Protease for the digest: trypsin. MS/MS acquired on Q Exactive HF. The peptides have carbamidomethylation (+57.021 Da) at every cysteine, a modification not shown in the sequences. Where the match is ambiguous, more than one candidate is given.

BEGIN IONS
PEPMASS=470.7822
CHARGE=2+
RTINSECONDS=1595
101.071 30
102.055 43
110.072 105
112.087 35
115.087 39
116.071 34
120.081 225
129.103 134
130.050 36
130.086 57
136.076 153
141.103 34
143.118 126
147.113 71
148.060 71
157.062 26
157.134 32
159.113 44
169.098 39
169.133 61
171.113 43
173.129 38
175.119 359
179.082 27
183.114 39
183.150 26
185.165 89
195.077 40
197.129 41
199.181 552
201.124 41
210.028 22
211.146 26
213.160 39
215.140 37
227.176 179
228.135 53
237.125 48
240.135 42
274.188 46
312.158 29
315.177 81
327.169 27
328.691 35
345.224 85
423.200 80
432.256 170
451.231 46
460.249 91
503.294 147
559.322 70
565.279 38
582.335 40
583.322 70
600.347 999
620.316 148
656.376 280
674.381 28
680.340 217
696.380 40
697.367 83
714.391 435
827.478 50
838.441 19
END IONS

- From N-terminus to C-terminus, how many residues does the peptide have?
  It has 9 residues.

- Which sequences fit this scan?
  LLNPAGTVR
Certainty: very high

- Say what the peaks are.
  immonium R-NH3 at 112.087 | PA-CO internal at 141.103 | PA internal at 169.098 | TV-CO internal at 173.129 | y1 at 175.119 | TV-H2O internal at 183.114 | a2 at 199.181 | TV internal at 201.124 | b2 at 227.176 | LN internal at 228.135 | y2 at 274.188 | PAGT internal at 327.169 | y4 at 432.256 | y5 at 503.294 | y6-H2O at 582.335 | y6-NH3 at 583.322 | y6 at 600.347 | y7-H2O at 696.380 | y7-NH3 at 697.367 | y7 at 714.391 | y8 at 827.478

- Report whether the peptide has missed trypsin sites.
  Zero.